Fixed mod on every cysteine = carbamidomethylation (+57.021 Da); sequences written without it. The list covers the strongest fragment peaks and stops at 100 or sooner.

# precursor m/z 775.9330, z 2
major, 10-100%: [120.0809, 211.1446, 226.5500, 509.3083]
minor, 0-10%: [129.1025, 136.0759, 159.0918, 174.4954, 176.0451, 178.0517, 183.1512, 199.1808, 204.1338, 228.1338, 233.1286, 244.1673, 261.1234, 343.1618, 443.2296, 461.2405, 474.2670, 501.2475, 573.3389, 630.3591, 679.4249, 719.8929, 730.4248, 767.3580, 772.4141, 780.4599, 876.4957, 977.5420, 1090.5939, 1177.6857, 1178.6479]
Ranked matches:
* LPYSITFVGVNGVGK: confident
Molecular formula: C73H115N17O20
Intensity explained: 27%
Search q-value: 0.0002
Observed mass: 1549.851 Da
Residues the ladder does not order: L1-P2, Y3-S4, F7-V8, N11-V13, G14-K15
Peaks accounted for: immonium F (120.0809), y1-H2O (129.1025), immonium Y (136.0759), a2 (183.1512), y2 (204.1338), b2 (211.1446), b4-H2O (443.2296), b4 (461.2405), y5 (474.2670), y6 (573.3389), y7 (630.3591), y9 (876.4957), y10 (977.5420)

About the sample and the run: Taxonomy: Fomitopsis pinicola. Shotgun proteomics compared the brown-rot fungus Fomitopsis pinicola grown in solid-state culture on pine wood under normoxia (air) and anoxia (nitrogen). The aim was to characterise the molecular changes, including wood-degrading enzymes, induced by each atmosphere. The digesting enzyme was trypsin. Measurements were performed with Orbitrap Exploris 480 as the instrument.